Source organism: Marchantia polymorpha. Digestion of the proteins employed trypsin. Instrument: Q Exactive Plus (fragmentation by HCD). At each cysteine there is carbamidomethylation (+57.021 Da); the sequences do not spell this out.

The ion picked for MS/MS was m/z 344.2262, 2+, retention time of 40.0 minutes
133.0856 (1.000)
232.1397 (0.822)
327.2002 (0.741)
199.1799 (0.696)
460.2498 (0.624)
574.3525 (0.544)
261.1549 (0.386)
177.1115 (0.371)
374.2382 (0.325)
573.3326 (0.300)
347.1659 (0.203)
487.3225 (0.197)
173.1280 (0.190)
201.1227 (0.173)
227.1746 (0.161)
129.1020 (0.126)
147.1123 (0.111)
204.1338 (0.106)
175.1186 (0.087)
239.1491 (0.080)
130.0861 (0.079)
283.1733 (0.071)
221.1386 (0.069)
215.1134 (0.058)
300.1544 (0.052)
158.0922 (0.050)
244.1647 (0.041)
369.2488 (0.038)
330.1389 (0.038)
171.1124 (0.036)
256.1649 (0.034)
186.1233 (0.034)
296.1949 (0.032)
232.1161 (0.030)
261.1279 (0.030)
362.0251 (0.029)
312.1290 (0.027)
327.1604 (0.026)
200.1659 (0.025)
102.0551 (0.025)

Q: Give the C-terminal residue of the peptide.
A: The residue is lysine (K).

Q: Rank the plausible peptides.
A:
1) ISIIGGK | 90%

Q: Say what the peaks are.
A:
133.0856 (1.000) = ?
232.1397 (0.822) = ?
327.2002 (0.741) = ?
199.1799 (0.696) = ?
460.2498 (0.624) = ?
574.3525 (0.544) = y6
261.1549 (0.386) = y3
177.1115 (0.371) = ?
374.2382 (0.325) = y4
573.3326 (0.300) = ?
347.1659 (0.203) = ?
487.3225 (0.197) = y5
173.1280 (0.190) = a2
201.1227 (0.173) = b2
227.1746 (0.161) = ?
129.1020 (0.126) = y1-H2O
147.1123 (0.111) = y1
204.1338 (0.106) = y2
175.1186 (0.087) = ?
239.1491 (0.080) = ?
130.0861 (0.079) = y1-NH3
283.1733 (0.071) = ?
221.1386 (0.069) = ?
215.1134 (0.058) = ?
300.1544 (0.052) = ?
158.0922 (0.050) = ?
244.1647 (0.041) = y5++
369.2488 (0.038) = ?
330.1389 (0.038) = ?
171.1124 (0.036) = ?
256.1649 (0.034) = ?
186.1233 (0.034) = y2-H2O
296.1949 (0.032) = b3-H2O
232.1161 (0.030) = ?
261.1279 (0.030) = ?
362.0251 (0.029) = ?
312.1290 (0.027) = ?
327.1604 (0.026) = ?
200.1659 (0.025) = ?
102.0551 (0.025) = ?

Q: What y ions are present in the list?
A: y1, y2, y3, y4, y5 and y6.

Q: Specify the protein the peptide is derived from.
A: Trafficking protein particle complex subunit 11 (AXG93_163s1320, A0A176VC64), residues 50 to 56; the same sequence is also encoded elsewhere (other genes: 1).